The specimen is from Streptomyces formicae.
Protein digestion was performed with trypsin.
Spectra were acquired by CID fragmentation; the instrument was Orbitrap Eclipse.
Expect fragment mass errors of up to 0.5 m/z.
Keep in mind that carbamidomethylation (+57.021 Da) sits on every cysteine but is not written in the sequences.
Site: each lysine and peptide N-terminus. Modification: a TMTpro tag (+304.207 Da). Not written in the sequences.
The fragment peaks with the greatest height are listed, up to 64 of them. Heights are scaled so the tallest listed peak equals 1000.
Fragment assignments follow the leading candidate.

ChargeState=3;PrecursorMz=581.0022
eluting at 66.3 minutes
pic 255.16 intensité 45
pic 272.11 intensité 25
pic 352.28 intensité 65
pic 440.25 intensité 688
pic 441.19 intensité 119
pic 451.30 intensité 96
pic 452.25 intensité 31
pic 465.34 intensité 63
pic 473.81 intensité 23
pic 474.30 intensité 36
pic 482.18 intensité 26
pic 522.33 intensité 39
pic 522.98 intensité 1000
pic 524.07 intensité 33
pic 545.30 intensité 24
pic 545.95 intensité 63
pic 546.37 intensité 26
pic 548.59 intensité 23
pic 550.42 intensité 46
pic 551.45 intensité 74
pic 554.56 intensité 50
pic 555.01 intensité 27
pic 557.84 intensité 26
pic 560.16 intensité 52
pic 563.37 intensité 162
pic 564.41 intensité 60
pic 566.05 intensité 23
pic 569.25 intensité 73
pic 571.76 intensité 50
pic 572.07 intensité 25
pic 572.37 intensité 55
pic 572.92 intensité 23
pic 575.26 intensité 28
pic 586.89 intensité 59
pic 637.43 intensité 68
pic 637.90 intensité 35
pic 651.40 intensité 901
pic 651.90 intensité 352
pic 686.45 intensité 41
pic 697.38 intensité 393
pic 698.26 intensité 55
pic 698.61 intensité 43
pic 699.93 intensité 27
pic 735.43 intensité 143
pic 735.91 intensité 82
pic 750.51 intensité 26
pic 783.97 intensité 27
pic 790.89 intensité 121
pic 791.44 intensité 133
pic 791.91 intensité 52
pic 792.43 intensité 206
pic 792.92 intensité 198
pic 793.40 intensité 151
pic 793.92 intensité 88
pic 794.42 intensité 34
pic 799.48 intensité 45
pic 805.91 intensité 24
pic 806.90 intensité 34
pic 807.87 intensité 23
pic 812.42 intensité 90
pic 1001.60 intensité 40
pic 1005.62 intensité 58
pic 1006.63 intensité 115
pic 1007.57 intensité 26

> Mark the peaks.
y2 +PR 272.11
y4 +PA 440.25
y5 +E 569.25
y7 +GA 697.38
y8 +D 812.42
b6²⁺ 522.98
b8²⁺ +GA 586.89
b9²⁺ +E 651.40
b10²⁺ +P 699.93
b11²⁺ +A 735.43
b12²⁺ +P 783.97
b3-NH3 686.45
a2 546.37
y4 isotope 441.19
y7 isotope 698.26

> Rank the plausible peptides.
1) RLELLDGAEPAPR [99%]

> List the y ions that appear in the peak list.
y2, y4, y5, y7 and y8.

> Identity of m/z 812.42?
The peak at m/z 812.42 belongs to y8, i.e. the last 8 residues (DGAEPAPR), charge 1+.